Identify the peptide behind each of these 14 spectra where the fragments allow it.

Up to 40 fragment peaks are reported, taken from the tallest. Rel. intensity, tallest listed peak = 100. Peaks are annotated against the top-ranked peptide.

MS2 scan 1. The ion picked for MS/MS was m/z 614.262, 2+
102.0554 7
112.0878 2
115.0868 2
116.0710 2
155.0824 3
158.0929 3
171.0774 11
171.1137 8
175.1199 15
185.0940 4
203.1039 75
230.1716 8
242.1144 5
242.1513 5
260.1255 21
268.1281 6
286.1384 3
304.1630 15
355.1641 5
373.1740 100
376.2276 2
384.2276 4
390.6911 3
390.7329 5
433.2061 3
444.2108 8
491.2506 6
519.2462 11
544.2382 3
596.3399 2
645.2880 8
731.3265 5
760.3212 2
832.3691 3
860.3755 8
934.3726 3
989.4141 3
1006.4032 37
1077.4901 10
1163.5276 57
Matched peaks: y1+ (175.1199), y2+ (304.1630), y3+ (433.2061), b2+ (519.2462), y1-NH3+ (158.0929), y4-H2O+ (544.2382), y5-CH4SO+ (645.2880), b4-CH4SO+ (731.3265), b6-CH4SO+ (989.4141), a1+ (376.2276), a2+ (491.2506), imm. E (102.0554), imm. R-NH3 (112.0878), cleaved tag (230.1716)
Possible peptides: {"(+229.16)-C(+71.04)DM(+15.99)EEER": 0.55, "(+229.16)-M(+15.99)DC(+71.04)EEER": 0.15}
More than one peptide fits the precursor and some of the fragments.

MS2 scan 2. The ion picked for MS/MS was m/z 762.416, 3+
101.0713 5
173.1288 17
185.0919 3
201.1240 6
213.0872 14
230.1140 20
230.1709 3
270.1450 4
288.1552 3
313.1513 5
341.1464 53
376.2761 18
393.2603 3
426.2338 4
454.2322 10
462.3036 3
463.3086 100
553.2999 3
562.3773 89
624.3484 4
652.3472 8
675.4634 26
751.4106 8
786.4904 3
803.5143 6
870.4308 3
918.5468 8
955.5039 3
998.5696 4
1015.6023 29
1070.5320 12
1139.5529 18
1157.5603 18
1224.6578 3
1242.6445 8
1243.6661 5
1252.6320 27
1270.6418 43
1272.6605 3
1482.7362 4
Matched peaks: y1+ (376.2761), y2+ (463.3086), y3+ (562.3773), y4+ (675.4634), y5+ (803.5143), y6+ (918.5468), y7+ (1015.6023), b2+ (201.1240), b3+ (288.1552), b7+ (652.3472), b8+ (751.4106), b10+ (955.5039), b11+ (1070.5320), b12+ (1157.5603), b13+ (1270.6418), b15+ (1482.7362), y5-NH3+ (786.4904), y5-H2O++ (393.2603), y7-NH3+ (998.5696), b3-H2O+ (270.1450), b12-H2O+ (1139.5529), b13-H2O+ (1252.6320), a2+ (173.1288), a7+ (624.3484), a13+ (1242.6445), int(PD-CO) (185.0919), int(PD) (213.0872), int(PDQ) (341.1464), int(LPDQ) (454.2322), int(PDQLV) (553.2999), imm. Q (101.0713), cleaved tag (230.1709)
Possible peptides: {"SLSLGGHVGFDSLPDQLVSK(+229.16)": 0.99}
Protein: Septin-8 (Septin8, Q8CHH9); Residues: 18-37; Protein's organism: Mus musculus

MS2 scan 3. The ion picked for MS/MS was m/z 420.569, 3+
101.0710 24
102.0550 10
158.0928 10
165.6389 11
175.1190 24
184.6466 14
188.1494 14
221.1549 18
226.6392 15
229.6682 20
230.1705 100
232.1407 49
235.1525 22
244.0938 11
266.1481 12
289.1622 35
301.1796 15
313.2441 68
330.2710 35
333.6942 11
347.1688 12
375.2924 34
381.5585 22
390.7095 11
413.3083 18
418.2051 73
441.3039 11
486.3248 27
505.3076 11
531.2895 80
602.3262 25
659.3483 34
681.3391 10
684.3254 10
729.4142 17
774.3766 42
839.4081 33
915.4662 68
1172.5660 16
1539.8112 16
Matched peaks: y1+ (175.1190), y2+ (289.1622), y3+ (418.2051), y4+ (531.2895), y4++ (266.1481), y5+ (602.3262), y6+ (659.3483), y7+ (774.3766), b2+ (486.3248), b3++ (301.1796), b5+ (729.4142), y1-NH3+ (158.0928), b2-NH3++ (235.1525), a1+ (330.2710), int(QD) (244.0938), imm. Q (101.0710), imm. E (102.0550), cleaved tag (230.1705)
Possible peptides: {"K(+229.16)QDGAIENR": 0.98}
Protein: Plasma membrane calcium-transporting ATPase 1 (Atp2b1, G5E829); Residues: 312-320; Protein's organism: Mus musculus

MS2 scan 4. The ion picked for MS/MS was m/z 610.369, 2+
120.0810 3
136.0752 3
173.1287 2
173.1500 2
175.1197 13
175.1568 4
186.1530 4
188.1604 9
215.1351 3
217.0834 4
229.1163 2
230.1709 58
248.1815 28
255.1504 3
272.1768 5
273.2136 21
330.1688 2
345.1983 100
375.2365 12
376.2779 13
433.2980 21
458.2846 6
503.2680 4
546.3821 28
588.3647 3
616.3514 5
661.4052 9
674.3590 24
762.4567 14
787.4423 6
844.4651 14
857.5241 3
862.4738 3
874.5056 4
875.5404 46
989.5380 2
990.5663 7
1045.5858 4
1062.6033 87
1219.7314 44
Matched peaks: y1+ (376.2779), y2+ (433.2980), y3+ (546.3821), y4+ (661.4052), y5+ (762.4567), y6+ (875.5404), b1+ (345.1983), b2+ (458.2846), b4+ (674.3590), b5+ (787.4423), b6+ (844.4651), y6-H2O+ (857.5241), precursor+ (1219.7314), int(TD) (217.0834), int(LTD) (330.1688), cleaved tag (230.1709)
Possible peptides: {"(+229.16)-N(+0.98)LTDLGK(+229.16)": 0.99}
Protein: Synaptosomal-associated protein 25 (Snap25, P60879); Residues: 77-83; Protein's organism: Mus musculus

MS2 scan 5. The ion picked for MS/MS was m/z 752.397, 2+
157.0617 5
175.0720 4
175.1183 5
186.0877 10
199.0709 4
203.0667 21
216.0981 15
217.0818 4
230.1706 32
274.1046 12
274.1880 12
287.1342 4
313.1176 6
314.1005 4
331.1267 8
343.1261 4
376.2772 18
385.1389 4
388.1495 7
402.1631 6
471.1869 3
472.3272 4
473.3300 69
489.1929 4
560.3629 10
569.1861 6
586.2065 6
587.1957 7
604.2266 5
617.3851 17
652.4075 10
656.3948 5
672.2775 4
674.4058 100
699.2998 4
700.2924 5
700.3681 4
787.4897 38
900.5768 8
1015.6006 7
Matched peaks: y1+ (376.2772), y2+ (473.3300), y3+ (560.3629), y4+ (617.3851), y5+ (674.4058), y6+ (787.4897), y7+ (900.5768), y8+ (1015.6006), b2+ (203.0667), b3+ (274.1046), b4+ (388.1495), b5+ (489.1929), b6+ (604.2266), y5-H2O+ (656.3948), y12-NH3++ (700.3681), b5-H2O+ (471.1869), b6-H2O+ (586.2065), b6-NH3+ (587.1957), b7-H2O+ (699.2998), a2+ (175.0720), int(AN) (186.0877), int(TD-H2O) (199.0709), int(NT) (216.0981), int(TD) (217.0818), int(ANT) (287.1342), int(NTD-H2O) (313.1176), int(NTD) (331.1267), int(DANT) (402.1631), cleaved tag (230.1706)
Possible peptides: {"SDANTDLIGGSPK(+229.16)": 0.99}
Protein: Monocarboxylate transporter 1 (Slc16a1, P53986); Residues: 220-232; Protein's organism: Mus musculus

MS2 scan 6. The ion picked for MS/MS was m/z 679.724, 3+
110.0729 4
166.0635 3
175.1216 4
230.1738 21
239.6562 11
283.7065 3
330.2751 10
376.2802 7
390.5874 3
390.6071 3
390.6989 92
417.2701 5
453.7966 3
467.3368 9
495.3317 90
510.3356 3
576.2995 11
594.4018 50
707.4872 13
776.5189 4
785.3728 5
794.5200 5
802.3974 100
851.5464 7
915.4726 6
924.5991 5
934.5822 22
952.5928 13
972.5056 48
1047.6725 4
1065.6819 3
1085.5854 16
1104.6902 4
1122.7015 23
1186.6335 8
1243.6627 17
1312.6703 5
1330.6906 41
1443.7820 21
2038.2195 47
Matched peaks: y1+ (175.1216), y4+ (576.2995), y6+ (802.3974), y8+ (972.5056), y9+ (1085.5854), y10+ (1186.6335), y11+ (1243.6627), y12+ (1330.6906), y13+ (1443.7820), b2+ (495.3317), b3+ (594.4018), b4+ (707.4872), b5+ (794.5200), b6+ (851.5464), b7+ (952.5928), b8+ (1065.6819), b9+ (1122.7015), y6-NH3+ (785.3728), b2-NH3++ (239.6562), b6-H2O++ (417.2701), b7-H2O+ (934.5822), b8-H2O+ (1047.6725), b9-H2O+ (1104.6902), a1+ (330.2751), a2+ (467.3368), a7+ (924.5991), imm. H (110.0729), cleaved tag (230.1738)
Possible peptides: {"K(+229.16)HVLSGTLGIPEHTYR": 0.90}
Protein: Thy-1 membrane glycoprotein (Thy1, P01831); Residues: 61-76; Protein's organism: Mus musculus

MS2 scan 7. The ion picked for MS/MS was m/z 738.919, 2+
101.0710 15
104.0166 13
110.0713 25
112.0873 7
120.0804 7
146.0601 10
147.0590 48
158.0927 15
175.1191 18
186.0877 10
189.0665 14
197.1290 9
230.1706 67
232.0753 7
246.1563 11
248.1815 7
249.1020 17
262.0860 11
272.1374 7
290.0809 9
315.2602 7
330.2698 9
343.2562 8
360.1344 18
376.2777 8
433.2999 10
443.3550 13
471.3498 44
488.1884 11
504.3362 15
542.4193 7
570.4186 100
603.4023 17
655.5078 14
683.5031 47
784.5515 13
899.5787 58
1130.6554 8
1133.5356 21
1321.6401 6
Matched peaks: b2+ (471.3498), b3+ (570.4186), b4+ (683.5031), b5+ (784.5515), b6+ (899.5787), b8+ (1130.6554), a1+ (330.2698), a2+ (443.3550), a3+ (542.4193), a4+ (655.5078), int(C(+71.04)GQ) (360.1344), imm. Q (101.0710), cleaved tag (230.1706)
Possible peptides: {"K(+229.16)IVITDC(+71.04)GQLS": 0.70}

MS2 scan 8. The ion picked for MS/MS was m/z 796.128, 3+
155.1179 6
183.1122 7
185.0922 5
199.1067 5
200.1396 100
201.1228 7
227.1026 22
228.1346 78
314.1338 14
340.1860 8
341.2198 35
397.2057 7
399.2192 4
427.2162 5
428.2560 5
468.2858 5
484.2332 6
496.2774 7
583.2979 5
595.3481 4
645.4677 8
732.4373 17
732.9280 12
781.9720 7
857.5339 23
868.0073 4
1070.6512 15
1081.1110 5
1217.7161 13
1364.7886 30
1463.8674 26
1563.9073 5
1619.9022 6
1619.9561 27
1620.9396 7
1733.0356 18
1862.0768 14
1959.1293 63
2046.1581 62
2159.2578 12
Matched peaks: y3+ (645.4677), y5+ (857.5339), y7+ (1070.6512), y8+ (1217.7161), y9+ (1364.7886), y10+ (1463.8674), y10++ (732.4373), y11++ (781.9720), y12+ (1619.9561), y13+ (1733.0356), y14+ (1862.0768), y15+ (1959.1293), y16+ (2046.1581), y17+ (2159.2578), b2+ (228.1346), b3+ (341.2198), b4+ (428.2560), a2+ (200.1396), int(IS-H2O) (183.1122), int(SP) (185.0922), int(PE-CO) (199.1067), int(IS) (201.1228), int(PE) (227.1026), int(SPE) (314.1338), int(PEL) (340.1860), int(PELGV) (496.2774), int(PELGVV) (595.3481)
Possible peptides: {"NLISPELGVVFFNVPDK(+229.16)LR": 0.99}
Protein: Microtubule-associated protein 1A (Map1a, Q9QYR6); Residues: 126-144; Protein's organism: Mus musculus

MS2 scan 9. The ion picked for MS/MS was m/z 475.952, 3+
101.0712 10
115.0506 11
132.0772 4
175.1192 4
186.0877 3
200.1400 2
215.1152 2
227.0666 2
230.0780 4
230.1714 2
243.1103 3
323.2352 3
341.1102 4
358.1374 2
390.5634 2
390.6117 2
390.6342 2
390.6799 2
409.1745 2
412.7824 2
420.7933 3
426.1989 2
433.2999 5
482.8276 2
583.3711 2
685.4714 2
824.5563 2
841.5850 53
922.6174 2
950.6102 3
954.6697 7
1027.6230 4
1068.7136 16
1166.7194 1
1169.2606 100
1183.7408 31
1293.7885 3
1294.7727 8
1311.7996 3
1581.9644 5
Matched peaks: y1+ (175.1192), y3++ (323.2352), y5+ (841.5850), y6+ (954.6697), y7+ (1068.7136), y8+ (1183.7408), y9+ (1311.7996), b2+ (115.0506), b3+ (243.1103), b4+ (358.1374), y5-NH3+ (824.5563), y5-NH3++ (412.7824), y8-NH3+ (1166.7194), y8-H2O++ (583.3711), y9-H2O+ (1293.7885), y9-NH3+ (1294.7727), b4-NH3+ (341.1102), a3+ (215.1152), int(GQ) (186.0877), int(DN) (230.0780), imm. Q (101.0712), cleaved tag (230.1714)
Possible peptides: {"GGQDNIPVLK(+229.16)R": 0.99}
Protein: Sodium/potassium-transporting ATPase subunit alpha-3 (Atp1a3, Q6PIC6); Residues: 425-435; Protein's organism: Mus musculus

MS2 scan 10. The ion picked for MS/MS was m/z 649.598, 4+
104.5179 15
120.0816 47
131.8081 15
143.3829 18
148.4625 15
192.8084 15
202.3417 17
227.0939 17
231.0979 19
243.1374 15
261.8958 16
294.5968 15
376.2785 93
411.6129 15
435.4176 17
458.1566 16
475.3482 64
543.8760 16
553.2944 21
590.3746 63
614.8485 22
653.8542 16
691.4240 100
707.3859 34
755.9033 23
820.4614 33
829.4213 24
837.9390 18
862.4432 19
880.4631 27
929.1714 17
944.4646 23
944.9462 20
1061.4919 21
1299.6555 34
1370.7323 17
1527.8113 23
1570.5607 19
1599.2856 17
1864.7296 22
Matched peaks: y1+ (376.2785), y2+ (475.3482), y3+ (590.3746), y4+ (691.4240), y5+ (820.4614), b11++ (707.3859), b12+ (1527.8113), b13++ (837.9390), b13-NH3++ (829.4213), int(TE) (231.0979), imm. F (120.0816)
Possible peptides: {"QHTVTTTTK(+229.16)GENFTETDVK(+229.16)": 0.90}
Protein: Major prion protein (Prnp, P04925); Residues: 185-203; Protein's organism: Mus musculus

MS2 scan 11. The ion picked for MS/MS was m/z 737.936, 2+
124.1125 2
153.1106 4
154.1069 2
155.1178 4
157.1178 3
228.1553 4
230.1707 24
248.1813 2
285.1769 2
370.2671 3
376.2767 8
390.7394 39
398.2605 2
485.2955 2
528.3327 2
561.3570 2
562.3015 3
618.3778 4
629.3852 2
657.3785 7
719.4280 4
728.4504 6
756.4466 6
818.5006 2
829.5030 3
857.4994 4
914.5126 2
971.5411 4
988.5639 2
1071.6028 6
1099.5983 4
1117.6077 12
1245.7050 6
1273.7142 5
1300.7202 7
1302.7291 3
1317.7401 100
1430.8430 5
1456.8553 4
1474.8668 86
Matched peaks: y1+ (376.2767), y3+ (618.3778), y6+ (988.5639), y7+ (1117.6077), b4+ (728.4504), b5+ (857.4994), b6+ (971.5411), b7+ (1099.5983), a5+ (829.5030), a7+ (1071.6028), precursor+ (1474.8668), cleaved tag (230.1707)
Possible peptides: {"K(+229.16)EIQENQK(+229.16)": 0.60, "(+229.16)-KEIQENQK(+229.16)": 0.30}
Positional isomers that this scan does not fully resolve.
Protein: UDP-glucose:glycoprotein glucosyltransferase 1 (Uggt2, E9Q4X2); Residues: 348-355; Protein's organism: Mus musculus

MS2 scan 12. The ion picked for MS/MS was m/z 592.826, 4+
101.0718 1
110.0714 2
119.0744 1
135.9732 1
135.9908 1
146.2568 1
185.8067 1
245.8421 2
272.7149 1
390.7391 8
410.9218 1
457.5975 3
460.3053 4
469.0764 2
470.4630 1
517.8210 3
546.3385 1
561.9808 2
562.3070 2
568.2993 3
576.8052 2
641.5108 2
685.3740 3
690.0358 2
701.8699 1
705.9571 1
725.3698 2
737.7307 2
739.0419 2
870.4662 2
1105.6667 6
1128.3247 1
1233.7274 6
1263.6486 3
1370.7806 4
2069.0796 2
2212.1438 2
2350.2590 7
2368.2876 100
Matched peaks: y4++ (460.3053), y5++ (517.8210), y6+ (1105.6667), y7+ (1233.7274), y8+ (1370.7806), y8+++ (457.5975), y11+++ (561.9808), y15+++ (690.0358), b5+ (685.3740), b7+ (870.4662), b9++ (568.2993), b10+ (1263.6486), precursor+ (2368.2876), imm. Q (101.0718), imm. H (110.0714)
Possible peptides: {"(+229.16)-APGTEGQQHQAN(+0.98)GEK(+229.16)K(+229.16)": 0.99}
Protein: Protein lifeguard 2 (Faim2, Q8K097); Residues: 12-27; Protein's organism: Mus musculus

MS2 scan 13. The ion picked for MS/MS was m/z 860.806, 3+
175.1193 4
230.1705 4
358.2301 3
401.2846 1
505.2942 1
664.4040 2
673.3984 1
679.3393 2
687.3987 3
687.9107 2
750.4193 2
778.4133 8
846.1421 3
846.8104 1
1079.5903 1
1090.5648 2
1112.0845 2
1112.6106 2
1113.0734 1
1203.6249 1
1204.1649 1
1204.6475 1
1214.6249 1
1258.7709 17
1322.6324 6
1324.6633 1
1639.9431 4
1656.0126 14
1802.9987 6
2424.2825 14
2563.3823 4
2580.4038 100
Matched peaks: y1+ (175.1193), y3+ (401.2846), y9+ (1258.7709), y10++ (687.3987), y14+ (1802.9987), y17++ (1112.0845), b1+ (358.2301), b2+ (505.2942), b3+ (679.3393), b4+ (778.4133), b9+ (1322.6324), b15++ (1090.5648), b17++ (1203.6249), a4+ (750.4193), precursor+ (2580.4038), cleaved tag (230.1705)
Possible peptides: {"(+229.16)-QFC(+71.04)VPGFQN(+0.98)NK(+229.16)GVTEILR": 0.90}
Protein: Choline transporter-like protein 2 (Slc44a2, Q8BY89); Residues: 137-154; Protein's organism: Mus musculus

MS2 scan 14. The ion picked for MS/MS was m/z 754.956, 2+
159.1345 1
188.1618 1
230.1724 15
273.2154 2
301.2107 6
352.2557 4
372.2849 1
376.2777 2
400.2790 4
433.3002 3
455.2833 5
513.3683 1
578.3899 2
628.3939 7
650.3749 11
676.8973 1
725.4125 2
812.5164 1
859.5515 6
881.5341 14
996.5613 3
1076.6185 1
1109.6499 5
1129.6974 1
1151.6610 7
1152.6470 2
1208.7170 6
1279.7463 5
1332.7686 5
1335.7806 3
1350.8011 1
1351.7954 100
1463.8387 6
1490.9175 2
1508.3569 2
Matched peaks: y1+ (376.2777), y2+ (433.3002), y6+ (881.5341), y7+ (996.5613), y8+ (1109.6499), y9+ (1208.7170), b1+ (301.2107), b2+ (400.2790), b3+ (513.3683), b4+ (628.3939), b6+ (812.5164), b8+ (1076.6185), a1+ (273.2154), a2+ (372.2849), cleaved tag (230.1724)
Possible peptides: {"(+229.16)-AVLDALLEGK(+229.16) with a sodium ion in place of a proton (+21.982 Da); the site is not settled": 0.90}

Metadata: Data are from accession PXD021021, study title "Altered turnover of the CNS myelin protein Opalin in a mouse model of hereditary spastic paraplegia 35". The biological material was derived from Mus musculus. The protease used was trypsin. What were the spectra measured on? LTQ Orbitrap Velos. Processing: isotope clusters collapsed and converted to charge 1; other peaks left as measured.